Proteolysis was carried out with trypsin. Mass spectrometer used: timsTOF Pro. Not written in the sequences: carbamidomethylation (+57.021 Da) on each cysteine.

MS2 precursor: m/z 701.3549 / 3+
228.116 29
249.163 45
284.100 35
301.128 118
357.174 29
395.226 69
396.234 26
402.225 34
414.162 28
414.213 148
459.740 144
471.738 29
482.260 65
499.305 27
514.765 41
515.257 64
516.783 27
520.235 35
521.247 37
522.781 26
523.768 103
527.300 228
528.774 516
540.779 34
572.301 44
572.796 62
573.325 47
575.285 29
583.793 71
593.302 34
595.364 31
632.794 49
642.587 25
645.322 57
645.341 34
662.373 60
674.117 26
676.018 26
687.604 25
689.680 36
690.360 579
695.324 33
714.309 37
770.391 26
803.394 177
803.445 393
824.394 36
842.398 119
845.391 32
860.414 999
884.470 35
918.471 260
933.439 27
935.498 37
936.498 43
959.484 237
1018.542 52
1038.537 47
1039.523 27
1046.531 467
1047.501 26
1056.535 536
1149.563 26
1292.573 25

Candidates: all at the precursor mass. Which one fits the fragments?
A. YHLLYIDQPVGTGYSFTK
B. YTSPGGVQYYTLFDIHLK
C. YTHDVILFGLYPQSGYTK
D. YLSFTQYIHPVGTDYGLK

A, i.e. YHLLYIDQPVGTGYSFTK. The matched b and y ions number 18 for A, 0 for B, 4 for C and 0 for D.

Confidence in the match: secure
Annotation: b2+ at 301.13, int IDQ at 357.17, y3+ at 395.23, b6++ at 402.23, b3+ at 414.21, b7++ at 459.74, y4+ at 482.26, a4+ at 499.31, b8-H2O++ at 514.77, b8-NH3++ at 515.26, b8++ at 523.77, b4+ at 527.30, y10++ at 528.77, int PVGTGY at 575.29, y11-H2O++ at 583.79, y5+ at 645.32, b5+ at 690.36, y7+ at 803.39, b6+ at 803.45, y8-H2O+ at 842.40, y8+ at 860.41, b7+ at 918.47, y9+ at 959.48, b8+ at 1046.53, y10+ at 1056.54